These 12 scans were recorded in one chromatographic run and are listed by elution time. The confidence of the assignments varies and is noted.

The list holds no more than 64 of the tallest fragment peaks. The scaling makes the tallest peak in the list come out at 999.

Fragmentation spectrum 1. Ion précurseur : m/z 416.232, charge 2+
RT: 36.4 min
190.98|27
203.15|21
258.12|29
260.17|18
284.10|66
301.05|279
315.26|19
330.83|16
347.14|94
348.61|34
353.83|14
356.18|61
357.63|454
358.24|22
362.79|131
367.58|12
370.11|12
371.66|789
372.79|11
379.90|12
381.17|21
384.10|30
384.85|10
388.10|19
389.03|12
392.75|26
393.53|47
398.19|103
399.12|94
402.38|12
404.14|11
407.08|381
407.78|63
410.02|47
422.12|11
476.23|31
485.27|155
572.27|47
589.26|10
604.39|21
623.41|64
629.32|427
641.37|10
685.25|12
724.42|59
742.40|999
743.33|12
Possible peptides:
* KNIESGIA	99%
Formula: C35H62N10O13; Bond coverage: 5 of 7; Precursor neutral mass: 830.449 Da; Residues whose order the peaks leave open: K1-I3
Labelled peaks:
190.98|27 n/a
203.15|21 y2
258.12|29 n/a
260.17|18 n/a
284.10|66 n/a
301.05|279 n/a
315.26|19 n/a
330.83|16 n/a
347.14|94 y4
348.61|34 n/a
353.83|14 n/a
356.18|61 b3
357.63|454 n/a
358.24|22 n/a
362.79|131 b7-H2O^2
367.58|12 n/a
370.11|12 n/a
371.66|789 b7^2
372.79|11 n/a
379.90|12 n/a
381.17|21 n/a
384.10|30 n/a
384.85|10 n/a
388.10|19 n/a
389.03|12 n/a
392.75|26 n/a
393.53|47 n/a
398.19|103 n/a
399.12|94 n/a
402.38|12 n/a
404.14|11 n/a
407.08|381 prec-H2O^2
407.78|63 n/a
410.02|47 n/a
422.12|11 n/a
476.23|31 y5
485.27|155 b4
572.27|47 b5
589.26|10 n/a
604.39|21 n/a
623.41|64 n/a
629.32|427 b6
641.37|10 n/a
685.25|12 n/a
724.42|59 b7-H2O
742.40|999 b7
743.33|12 b7+i

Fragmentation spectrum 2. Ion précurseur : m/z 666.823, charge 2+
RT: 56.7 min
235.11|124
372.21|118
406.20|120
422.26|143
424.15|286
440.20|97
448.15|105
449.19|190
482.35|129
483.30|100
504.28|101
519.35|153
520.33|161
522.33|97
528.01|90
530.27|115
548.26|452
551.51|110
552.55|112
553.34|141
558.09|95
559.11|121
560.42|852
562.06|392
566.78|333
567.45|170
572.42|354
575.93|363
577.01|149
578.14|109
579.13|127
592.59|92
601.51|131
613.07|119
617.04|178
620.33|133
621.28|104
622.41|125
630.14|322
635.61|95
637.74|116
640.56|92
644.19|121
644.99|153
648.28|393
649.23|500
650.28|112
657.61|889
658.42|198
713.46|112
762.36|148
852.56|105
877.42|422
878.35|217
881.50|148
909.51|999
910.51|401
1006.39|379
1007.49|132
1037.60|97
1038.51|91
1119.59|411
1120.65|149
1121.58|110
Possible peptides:
* VLLEDNAEGEDK picked at isotope +1	99%
Formula: C55H90N14O24; Bond coverage: 7 of 11; Precursor neutral mass: 1331.631 Da (M+1 peak); Residues whose order the peaks leave open: A7-E8, G9-K12
Labelled peaks:
235.11|124 n/a
372.21|118 n/a
406.20|120 n/a
422.26|143 n/a
424.15|286 n/a
440.20|97 n/a
448.15|105 y4
449.19|190 n/a
482.35|129 n/a
483.30|100 n/a
504.28|101 n/a
519.35|153 n/a
520.33|161 n/a
522.33|97 n/a
528.01|90 n/a
530.27|115 n/a
548.26|452 n/a
551.51|110 n/a
552.55|112 n/a
553.34|141 n/a
558.09|95 n/a
559.11|121 n/a
560.42|852 y10^2
562.06|392 n/a
566.78|333 n/a
567.45|170 n/a
572.42|354 n/a
575.93|363 n/a
577.01|149 n/a
578.14|109 n/a
579.13|127 n/a
592.59|92 n/a
601.51|131 n/a
613.07|119 n/a
617.04|178 y11^2
620.33|133 n/a
621.28|104 n/a
622.41|125 n/a
630.14|322 n/a
635.61|95 n/a
637.74|116 n/a
640.56|92 n/a
644.19|121 n/a
644.99|153 n/a
648.28|393 y6
649.23|500 n/a
650.28|112 n/a
657.61|889 prec-H2O^2
658.42|198 n/a
713.46|112 n/a
762.36|148 y7
852.56|105 n/a
877.42|422 y8
878.35|217 y8+i
881.50|148 n/a
909.51|999 n/a
910.51|401 n/a
1006.39|379 y9
1007.49|132 y9+i
1037.60|97 n/a
1038.51|91 n/a
1119.59|411 y10
1120.65|149 y10+i
1121.58|110 n/a

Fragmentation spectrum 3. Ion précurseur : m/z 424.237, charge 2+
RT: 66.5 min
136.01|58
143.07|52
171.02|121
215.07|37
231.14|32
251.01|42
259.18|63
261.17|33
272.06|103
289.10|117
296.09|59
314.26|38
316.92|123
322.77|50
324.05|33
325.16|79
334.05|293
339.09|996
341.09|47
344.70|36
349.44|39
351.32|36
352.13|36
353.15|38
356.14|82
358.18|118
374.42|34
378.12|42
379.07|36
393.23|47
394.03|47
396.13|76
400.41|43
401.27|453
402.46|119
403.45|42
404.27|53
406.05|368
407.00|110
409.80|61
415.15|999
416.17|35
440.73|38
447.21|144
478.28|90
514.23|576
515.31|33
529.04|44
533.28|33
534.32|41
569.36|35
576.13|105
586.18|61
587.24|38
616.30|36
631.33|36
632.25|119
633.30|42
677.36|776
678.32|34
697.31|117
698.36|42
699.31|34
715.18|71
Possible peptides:
* GLYIEPR	98%
Formula: C39H62N10O11; Bond coverage: 4 of 6; Precursor neutral mass: 846.459 Da; Residues whose order the peaks leave open: G1-L2, P6-R7
Labelled peaks:
136.01|58 imm Y
143.07|52 a2
171.02|121 b2
215.07|37 n/a
231.14|32 n/a
251.01|42 n/a
259.18|63 n/a
261.17|33 n/a
272.06|103 y2
289.10|117 n/a
296.09|59 n/a
314.26|38 n/a
316.92|123 n/a
322.77|50 n/a
324.05|33 n/a
325.16|79 n/a
334.05|293 b3
339.09|996 y5^2
341.09|47 n/a
344.70|36 n/a
349.44|39 n/a
351.32|36 n/a
352.13|36 n/a
353.15|38 n/a
356.14|82 n/a
358.18|118 n/a
374.42|34 n/a
378.12|42 n/a
379.07|36 n/a
393.23|47 n/a
394.03|47 n/a
396.13|76 n/a
400.41|43 n/a
401.27|453 y3
402.46|119 y3+i
403.45|42 n/a
404.27|53 n/a
406.05|368 n/a
407.00|110 n/a
409.80|61 n/a
415.15|999 prec-H2O^2
416.17|35 n/a
440.73|38 n/a
447.21|144 b4
478.28|90 n/a
514.23|576 y4
515.31|33 y4+i
529.04|44 n/a
533.28|33 n/a
534.32|41 n/a
569.36|35 n/a
576.13|105 b5
586.18|61 n/a
587.24|38 n/a
616.30|36 n/a
631.33|36 n/a
632.25|119 n/a
633.30|42 n/a
677.36|776 y5
678.32|34 y5+i
697.31|117 n/a
698.36|42 n/a
699.31|34 n/a
715.18|71 n/a

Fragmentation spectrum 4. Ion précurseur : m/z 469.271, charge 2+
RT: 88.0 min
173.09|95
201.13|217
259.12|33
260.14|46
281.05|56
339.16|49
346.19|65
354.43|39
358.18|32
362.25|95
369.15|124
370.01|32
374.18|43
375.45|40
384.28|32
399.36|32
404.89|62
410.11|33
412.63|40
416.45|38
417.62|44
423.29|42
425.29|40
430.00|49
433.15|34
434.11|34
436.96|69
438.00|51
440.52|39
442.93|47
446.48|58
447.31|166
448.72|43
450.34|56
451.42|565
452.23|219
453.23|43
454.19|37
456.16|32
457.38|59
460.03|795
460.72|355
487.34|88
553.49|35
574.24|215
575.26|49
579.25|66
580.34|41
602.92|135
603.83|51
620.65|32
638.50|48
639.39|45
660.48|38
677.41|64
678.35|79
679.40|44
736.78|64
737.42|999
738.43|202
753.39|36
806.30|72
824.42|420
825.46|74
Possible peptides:
* ISYSLNIK	99%
Formula: C43H72N10O13; Bond coverage: 6 of 7; Precursor neutral mass: 936.527 Da; Residues whose order the peaks leave open: I7-K8
Labelled peaks:
173.09|95 a2
201.13|217 b2
259.12|33 n/a
260.14|46 y2
281.05|56 n/a
339.16|49 n/a
346.19|65 b3-H2O
354.43|39 n/a
358.18|32 n/a
362.25|95 n/a
369.15|124 y6^2
370.01|32 n/a
374.18|43 y3
375.45|40 n/a
384.28|32 n/a
399.36|32 n/a
404.89|62 n/a
410.11|33 n/a
412.63|40 n/a
416.45|38 n/a
417.62|44 n/a
423.29|42 n/a
425.29|40 n/a
430.00|49 n/a
433.15|34 b4-H2O
434.11|34 n/a
436.96|69 n/a
438.00|51 n/a
440.52|39 n/a
442.93|47 n/a
446.48|58 n/a
447.31|166 n/a
448.72|43 n/a
450.34|56 n/a
451.42|565 n/a
452.23|219 n/a
453.23|43 n/a
454.19|37 n/a
456.16|32 n/a
457.38|59 n/a
460.03|795 prec-H2O^2
460.72|355 n/a
487.34|88 y4
553.49|35 n/a
574.24|215 y5
575.26|49 y5+i
579.25|66 n/a
580.34|41 n/a
602.92|135 n/a
603.83|51 n/a
620.65|32 n/a
638.50|48 n/a
639.39|45 n/a
660.48|38 n/a
677.41|64 n/a
678.35|79 b6
679.40|44 b6+i
736.78|64 n/a
737.42|999 y6
738.43|202 y6+i
753.39|36 n/a
806.30|72 n/a
824.42|420 y7
825.46|74 y7+i

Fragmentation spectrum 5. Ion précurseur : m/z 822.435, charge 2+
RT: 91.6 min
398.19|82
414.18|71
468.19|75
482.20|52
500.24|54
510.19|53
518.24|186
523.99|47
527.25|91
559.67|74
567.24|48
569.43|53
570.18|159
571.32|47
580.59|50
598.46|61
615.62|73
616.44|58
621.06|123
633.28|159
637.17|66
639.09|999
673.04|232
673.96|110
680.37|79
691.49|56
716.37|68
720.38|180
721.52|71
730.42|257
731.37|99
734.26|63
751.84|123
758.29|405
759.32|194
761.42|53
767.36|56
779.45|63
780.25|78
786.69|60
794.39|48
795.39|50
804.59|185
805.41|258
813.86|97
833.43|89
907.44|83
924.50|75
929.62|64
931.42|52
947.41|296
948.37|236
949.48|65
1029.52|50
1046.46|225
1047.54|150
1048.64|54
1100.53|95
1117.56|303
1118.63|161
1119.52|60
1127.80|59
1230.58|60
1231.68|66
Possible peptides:
* AIDNLAVNLSN(deam)ENKK	90%
* AIDNLAVNLSNEN(deam)KK	5%
Localization is not certain.
Formula: C69H118N20O26; Bond coverage: 10 of 14; Precursor neutral mass: 1642.855 Da; Residues whose order the peaks leave open: A1-I2, E12-K15
Labelled peaks for the leading candidate:
398.19|82 n/a
414.18|71 b4
468.19|75 n/a
482.20|52 n/a
500.24|54 y4-H2O
510.19|53 b5-NH3
518.24|186 y4
523.99|47 n/a
527.25|91 b5
559.67|74 n/a
567.24|48 n/a
569.43|53 n/a
570.18|159 n/a
571.32|47 n/a
580.59|50 n/a
598.46|61 n/a
615.62|73 n/a
616.44|58 n/a
621.06|123 n/a
633.28|159 y5
637.17|66 n/a
639.09|999 n/a
673.04|232 y12^2
673.96|110 n/a
680.37|79 b7-NH3
691.49|56 n/a
716.37|68 n/a
720.38|180 y6
721.52|71 y6+i
730.42|257 y13^2
731.37|99 n/a
734.26|63 n/a
751.84|123 n/a
758.29|405 n/a
759.32|194 n/a
761.42|53 n/a
767.36|56 n/a
779.45|63 n/a
780.25|78 n/a
786.69|60 n/a
794.39|48 b8-NH3
795.39|50 n/a
804.59|185 n/a
805.41|258 n/a
813.86|97 n/a
833.43|89 y7
907.44|83 b9-NH3
924.50|75 b9
929.62|64 n/a
931.42|52 n/a
947.41|296 y8
948.37|236 n/a
949.48|65 n/a
1029.52|50 y9-NH3
1046.46|225 y9
1047.54|150 y9+i
1048.64|54 n/a
1100.53|95 y10-NH3
1117.56|303 y10
1118.63|161 y10+i
1119.52|60 n/a
1127.80|59 n/a
1230.58|60 y11
1231.68|66 n/a

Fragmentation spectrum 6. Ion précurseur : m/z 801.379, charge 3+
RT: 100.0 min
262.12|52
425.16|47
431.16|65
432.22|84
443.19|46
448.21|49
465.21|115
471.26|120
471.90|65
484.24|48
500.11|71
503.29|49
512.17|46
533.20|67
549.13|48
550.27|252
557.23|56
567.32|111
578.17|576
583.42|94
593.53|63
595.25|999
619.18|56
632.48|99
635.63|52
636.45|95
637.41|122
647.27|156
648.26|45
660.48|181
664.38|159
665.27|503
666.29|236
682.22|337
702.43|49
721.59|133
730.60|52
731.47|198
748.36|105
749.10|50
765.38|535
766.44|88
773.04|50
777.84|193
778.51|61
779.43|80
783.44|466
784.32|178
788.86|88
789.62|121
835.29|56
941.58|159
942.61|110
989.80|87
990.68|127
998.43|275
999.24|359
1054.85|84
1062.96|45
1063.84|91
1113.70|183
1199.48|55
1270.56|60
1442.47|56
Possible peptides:
* EM(ox)EPN(deam)DDIKEAN(deam)GPIVEGVTVK	60%
* EM(ox)EPNDDIKEAN(deam)GPIVEGVTVK picked at isotope +1	30%
Either deamidation, or the instrument picked a heavier isotope.
Precursor neutral mass: 2401.115 Da
Labelled peaks for the leading candidate:
262.12|52 n/a
425.16|47 n/a
431.16|65 n/a
432.22|84 n/a
443.19|46 n/a
448.21|49 n/a
465.21|115 n/a
471.26|120 y9^2
471.90|65 n/a
484.24|48 n/a
500.11|71 y10^2
503.29|49 n/a
512.17|46 n/a
533.20|67 n/a
549.13|48 n/a
550.27|252 n/a
557.23|56 n/a
567.32|111 n/a
578.17|576 n/a
583.42|94 n/a
593.53|63 n/a
595.25|999 n/a
619.18|56 n/a
632.48|99 y6
635.63|52 n/a
636.45|95 b11-H2O^2
637.41|122 n/a
647.27|156 n/a
648.26|45 n/a
660.48|181 n/a
664.38|159 n/a
665.27|503 n/a
666.29|236 n/a
682.22|337 n/a
702.43|49 n/a
721.59|133 y14^2
730.60|52 n/a
731.47|198 y7 or b13^2
748.36|105 n/a
749.10|50 n/a
765.38|535 n/a
766.44|88 n/a
773.04|50 n/a
777.84|193 y15^2
778.51|61 n/a
779.43|80 n/a
783.44|466 n/a
784.32|178 n/a
788.86|88 n/a
789.62|121 n/a
835.29|56 n/a
941.58|159 y9
942.61|110 y9+i
989.80|87 n/a
990.68|127 n/a
998.43|275 y10
999.24|359 y19^2
1054.85|84 n/a
1062.96|45 n/a
1063.84|91 y20^2
1113.70|183 y11
1199.48|55 n/a
1270.56|60 n/a
1442.47|56 n/a

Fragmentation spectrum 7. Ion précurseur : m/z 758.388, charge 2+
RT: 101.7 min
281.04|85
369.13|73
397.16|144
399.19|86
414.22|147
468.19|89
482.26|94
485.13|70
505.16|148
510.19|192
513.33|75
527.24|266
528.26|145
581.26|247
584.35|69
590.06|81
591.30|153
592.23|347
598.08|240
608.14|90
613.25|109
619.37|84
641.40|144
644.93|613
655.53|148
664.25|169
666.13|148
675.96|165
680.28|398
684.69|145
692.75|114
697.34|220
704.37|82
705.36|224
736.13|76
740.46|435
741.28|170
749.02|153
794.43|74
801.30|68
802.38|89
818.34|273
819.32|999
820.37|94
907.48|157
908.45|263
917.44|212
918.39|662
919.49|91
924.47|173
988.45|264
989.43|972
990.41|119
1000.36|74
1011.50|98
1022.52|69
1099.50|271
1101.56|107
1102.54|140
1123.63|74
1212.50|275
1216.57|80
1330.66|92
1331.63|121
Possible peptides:
* AIDNLAVNLSNEN(deam)K	55%
* AIDNLAVNLSN(deam)ENK	40%
Localization is not certain.
Precursor neutral mass: 1514.761 Da
Labelled peaks for the leading candidate:
281.04|85 n/a
369.13|73 n/a
397.16|144 b4-NH3
399.19|86 n/a
414.22|147 b4
468.19|89 n/a
482.26|94 n/a
485.13|70 n/a
505.16|148 y4
510.19|192 b5-NH3
513.33|75 n/a
527.24|266 b5
528.26|145 n/a
581.26|247 b6-NH3
584.35|69 n/a
590.06|81 n/a
591.30|153 n/a
592.23|347 y5
598.08|240 n/a
608.14|90 n/a
613.25|109 n/a
619.37|84 n/a
641.40|144 n/a
644.93|613 n/a
655.53|148 n/a
664.25|169 n/a
666.13|148 n/a
675.96|165 n/a
680.28|398 b7-NH3
684.69|145 n/a
692.75|114 n/a
697.34|220 b7
704.37|82 n/a
705.36|224 y6
736.13|76 n/a
740.46|435 n/a
741.28|170 n/a
749.02|153 n/a
794.43|74 b8-NH3
801.30|68 y7-H2O
802.38|89 n/a
818.34|273 n/a
819.32|999 y7
820.37|94 y7+i
907.48|157 b9-NH3
908.45|263 n/a
917.44|212 n/a
918.39|662 y8
919.49|91 y8+i
924.47|173 b9
988.45|264 n/a
989.43|972 y9
990.41|119 y9+i
1000.36|74 n/a
1011.50|98 b10
1022.52|69 n/a
1099.50|271 n/a
1101.56|107 n/a
1102.54|140 y10
1123.63|74 n/a
1212.50|275 n/a
1216.57|80 y11
1330.66|92 n/a
1331.63|121 y12

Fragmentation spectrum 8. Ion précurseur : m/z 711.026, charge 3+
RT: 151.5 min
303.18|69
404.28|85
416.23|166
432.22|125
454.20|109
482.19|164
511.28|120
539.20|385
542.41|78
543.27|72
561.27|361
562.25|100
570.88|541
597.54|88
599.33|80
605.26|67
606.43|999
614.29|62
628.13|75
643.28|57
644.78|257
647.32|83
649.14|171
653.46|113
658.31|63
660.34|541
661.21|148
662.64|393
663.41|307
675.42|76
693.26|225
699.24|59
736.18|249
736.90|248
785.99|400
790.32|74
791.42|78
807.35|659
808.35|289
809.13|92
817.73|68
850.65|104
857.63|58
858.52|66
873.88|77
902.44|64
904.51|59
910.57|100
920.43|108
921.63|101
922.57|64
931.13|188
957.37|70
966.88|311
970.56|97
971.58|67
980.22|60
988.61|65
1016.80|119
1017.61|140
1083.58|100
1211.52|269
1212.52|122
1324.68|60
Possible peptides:
* DPATITNEQLGALFVEEQR	99%
Formula: C92H147N25O33; Bond coverage: 10 of 18; Precursor neutral mass: 2130.056 Da; Residues whose order the peaks leave open: D1-T4, I5-T6, N7-L10, Q18-R19
Labelled peaks:
303.18|69 y2
404.28|85 y6^2
416.23|166 n/a
432.22|125 y3
454.20|109 n/a
482.19|164 n/a
511.28|120 n/a
539.20|385 n/a
542.41|78 b10^2
543.27|72 n/a
561.27|361 y4
562.25|100 y4+i
570.88|541 b11^2
597.54|88 b12-H2O^2
599.33|80 b6
605.26|67 n/a
606.43|999 b12^2
614.29|62 n/a
628.13|75 n/a
643.28|57 y5-NH3
644.78|257 n/a
647.32|83 n/a
649.14|171 n/a
653.46|113 n/a
658.31|63 n/a
660.34|541 y5
661.21|148 y5+i
662.64|393 b13^2
663.41|307 n/a
675.42|76 n/a
693.26|225 n/a
699.24|59 n/a
736.18|249 b14^2
736.90|248 n/a
785.99|400 b15^2
790.32|74 y6-NH3
791.42|78 n/a
807.35|659 y6
808.35|289 y6+i
809.13|92 n/a
817.73|68 n/a
850.65|104 b16^2
857.63|58 n/a
858.52|66 n/a
873.88|77 y15^2
902.44|64 y7-H2O
904.51|59 n/a
910.57|100 n/a
920.43|108 y7
921.63|101 n/a
922.57|64 n/a
931.13|188 n/a
957.37|70 n/a
966.88|311 n/a
970.56|97 n/a
971.58|67 n/a
980.22|60 n/a
988.61|65 n/a
1016.80|119 n/a
1017.61|140 n/a
1083.58|100 b10
1211.52|269 b12
1212.52|122 b12+i
1324.68|60 b13

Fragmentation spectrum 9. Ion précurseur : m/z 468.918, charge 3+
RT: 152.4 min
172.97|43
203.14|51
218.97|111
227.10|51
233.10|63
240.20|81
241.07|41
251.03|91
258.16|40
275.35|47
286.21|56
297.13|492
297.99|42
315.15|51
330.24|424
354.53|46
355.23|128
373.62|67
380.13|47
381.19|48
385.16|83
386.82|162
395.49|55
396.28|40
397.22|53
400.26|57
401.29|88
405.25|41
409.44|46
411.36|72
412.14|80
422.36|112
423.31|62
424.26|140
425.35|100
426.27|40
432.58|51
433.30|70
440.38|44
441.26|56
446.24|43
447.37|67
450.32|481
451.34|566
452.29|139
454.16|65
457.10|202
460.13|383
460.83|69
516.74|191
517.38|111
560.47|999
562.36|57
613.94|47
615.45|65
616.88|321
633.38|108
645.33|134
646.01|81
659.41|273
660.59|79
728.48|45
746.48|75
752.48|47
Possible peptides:
* N(deam)GLSIFLPN(deam)GDKK	99%
Formula: C63H101N15O21; Bond coverage: 10 of 12; Precursor neutral mass: 1403.732 Da; Residues whose order the peaks leave open: G10-D11
Labelled peaks:
172.97|43 b2
203.14|51 n/a
218.97|111 n/a
227.10|51 n/a
233.10|63 n/a
240.20|81 n/a
241.07|41 n/a
251.03|91 n/a
258.16|40 n/a
275.35|47 y2
286.21|56 b3
297.13|492 n/a
297.99|42 n/a
315.15|51 n/a
330.24|424 y6^2
354.53|46 n/a
355.23|128 b4-H2O
373.62|67 n/a
380.13|47 n/a
381.19|48 n/a
385.16|83 n/a
386.82|162 y7^2
395.49|55 n/a
396.28|40 n/a
397.22|53 n/a
400.26|57 n/a
401.29|88 n/a
405.25|41 n/a
409.44|46 n/a
411.36|72 n/a
412.14|80 n/a
422.36|112 b8^2
423.31|62 n/a
424.26|140 n/a
425.35|100 n/a
426.27|40 n/a
432.58|51 n/a
433.30|70 n/a
440.38|44 n/a
441.26|56 n/a
446.24|43 n/a
447.37|67 y4
450.32|481 n/a
451.34|566 n/a
452.29|139 n/a
454.16|65 n/a
457.10|202 n/a
460.13|383 y8^2
460.83|69 n/a
516.74|191 y9^2
517.38|111 n/a
560.47|999 y10^2
562.36|57 y5
613.94|47 n/a
615.45|65 n/a
616.88|321 y11^2
633.38|108 b6
645.33|134 y12^2
646.01|81 n/a
659.41|273 y6
660.59|79 y6+i
728.48|45 n/a
746.48|75 b7
752.48|47 n/a

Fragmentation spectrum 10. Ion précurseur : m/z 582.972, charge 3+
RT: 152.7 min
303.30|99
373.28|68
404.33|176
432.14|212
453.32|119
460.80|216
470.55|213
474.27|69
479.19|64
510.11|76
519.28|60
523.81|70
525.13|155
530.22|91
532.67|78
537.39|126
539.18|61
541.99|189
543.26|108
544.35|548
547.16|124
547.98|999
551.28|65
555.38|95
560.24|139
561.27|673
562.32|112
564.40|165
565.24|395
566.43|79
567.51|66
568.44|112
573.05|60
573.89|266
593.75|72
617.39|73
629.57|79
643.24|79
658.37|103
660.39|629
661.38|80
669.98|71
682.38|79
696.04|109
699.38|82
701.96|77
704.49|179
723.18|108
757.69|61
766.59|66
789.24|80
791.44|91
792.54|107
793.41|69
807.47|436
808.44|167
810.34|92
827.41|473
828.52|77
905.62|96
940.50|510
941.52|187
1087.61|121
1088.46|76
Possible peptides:
* ITNEQLGALFVEEQR	99%
Formula: C76H123N21O26; Bond coverage: 7 of 14; Precursor neutral mass: 1745.894 Da; Residues whose order the peaks leave open: I1-L6, G7-A8, Q14-R15
Labelled peaks:
303.30|99 y2
373.28|68 n/a
404.33|176 y6^2
432.14|212 y3
453.32|119 n/a
460.80|216 y7^2
470.55|213 n/a
474.27|69 n/a
479.19|64 n/a
510.11|76 n/a
519.28|60 n/a
523.81|70 n/a
525.13|155 y9^2
530.22|91 n/a
532.67|78 n/a
537.39|126 n/a
539.18|61 n/a
541.99|189 n/a
543.26|108 y4-H2O
544.35|548 b10^2
547.16|124 n/a
547.98|999 n/a
551.28|65 n/a
555.38|95 n/a
560.24|139 n/a
561.27|673 y4
562.32|112 y4+i
564.40|165 n/a
565.24|395 n/a
566.43|79 n/a
567.51|66 n/a
568.44|112 n/a
573.05|60 n/a
573.89|266 n/a
593.75|72 b11^2
617.39|73 n/a
629.57|79 n/a
643.24|79 y5-NH3
658.37|103 b12^2
660.39|629 y5
661.38|80 y5+i
669.98|71 n/a
682.38|79 b6-NH3
696.04|109 n/a
699.38|82 b6
701.96|77 n/a
704.49|179 n/a
723.18|108 b13^2
757.69|61 n/a
766.59|66 n/a
789.24|80 n/a
791.44|91 n/a
792.54|107 n/a
793.41|69 n/a
807.47|436 y6
808.44|167 y6+i
810.34|92 n/a
827.41|473 b8
828.52|77 b8+i
905.62|96 n/a
940.50|510 b9
941.52|187 b9+i
1087.61|121 b10
1088.46|76 b10+i

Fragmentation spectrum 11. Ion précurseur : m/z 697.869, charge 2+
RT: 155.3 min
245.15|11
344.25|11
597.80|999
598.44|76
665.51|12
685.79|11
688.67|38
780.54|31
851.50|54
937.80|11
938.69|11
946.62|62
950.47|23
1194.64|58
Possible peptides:
* TVPFVADDYLVR	90%
Formula: C65H99N15O19; Bond coverage: 5 of 11; Precursor neutral mass: 1393.723 Da; Residues whose order the peaks leave open: T1-V2, P3-F4, D8-R12
Labelled peaks:
245.15|11 n/a
344.25|11 n/a
597.80|999 y10^2
598.44|76 n/a
665.51|12 y5
685.79|11 n/a
688.67|38 n/a
780.54|31 y6
851.50|54 y7
937.80|11 n/a
938.69|11 n/a
946.62|62 n/a
950.47|23 y8
1194.64|58 y10

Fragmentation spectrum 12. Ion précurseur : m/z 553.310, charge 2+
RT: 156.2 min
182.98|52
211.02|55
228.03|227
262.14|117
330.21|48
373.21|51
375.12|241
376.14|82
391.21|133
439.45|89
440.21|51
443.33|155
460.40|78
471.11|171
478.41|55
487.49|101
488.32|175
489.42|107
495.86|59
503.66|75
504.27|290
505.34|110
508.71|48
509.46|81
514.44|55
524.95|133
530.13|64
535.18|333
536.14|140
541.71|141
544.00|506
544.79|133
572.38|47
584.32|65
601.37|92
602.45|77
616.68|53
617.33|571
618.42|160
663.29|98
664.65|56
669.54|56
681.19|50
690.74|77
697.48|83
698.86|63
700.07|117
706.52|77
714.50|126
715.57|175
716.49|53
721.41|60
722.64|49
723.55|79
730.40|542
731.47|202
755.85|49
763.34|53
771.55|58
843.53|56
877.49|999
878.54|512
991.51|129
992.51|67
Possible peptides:
* INFIILEDK picked at isotope +1	55%
* IN(deam)FIILEDK	10%
Either deamidation, or the instrument picked a heavier isotope.
Precursor neutral mass: 1104.605 Da (M+1 peak)
Labelled peaks for the leading candidate:
182.98|52 n/a
211.02|55 b2-NH3
228.03|227 b2
262.14|117 y2
330.21|48 n/a
373.21|51 y3-H2O
375.12|241 b3
376.14|82 b3+i
391.21|133 y3
439.45|89 y7^2
440.21|51 n/a
443.33|155 n/a
460.40|78 n/a
471.11|171 n/a
478.41|55 n/a
487.49|101 n/a
488.32|175 b4
489.42|107 n/a
495.86|59 n/a
503.66|75 n/a
504.27|290 y4
505.34|110 y4+i
508.71|48 n/a
509.46|81 n/a
514.44|55 n/a
524.95|133 n/a
530.13|64 n/a
535.18|333 n/a
536.14|140 n/a
541.71|141 n/a
544.00|506 prec-H2O^2
544.79|133 n/a
572.38|47 n/a
584.32|65 b5-NH3
601.37|92 b5
602.45|77 n/a
616.68|53 n/a
617.33|571 y5
618.42|160 y5+i
663.29|98 n/a
664.65|56 n/a
669.54|56 n/a
681.19|50 n/a
690.74|77 n/a
697.48|83 b6-NH3
698.86|63 n/a
700.07|117 n/a
706.52|77 n/a
714.50|126 b6
715.57|175 n/a
716.49|53 n/a
721.41|60 n/a
722.64|49 n/a
723.55|79 n/a
730.40|542 y6
731.47|202 y6+i
755.85|49 n/a
763.34|53 n/a
771.55|58 n/a
843.53|56 b7
877.49|999 y7
878.54|512 y7+i
991.51|129 y8
992.51|67 y8+i

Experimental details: Experimental condition: organism: Bacillus subtilis; strain: 168 trp+; material: cells; extract: Arg-C digest; method: LTQ Orbitrap Elite, CID. Ion dissociation was performed by CID. Fragments were measured at unit resolution, so match them within 0.5 m/z.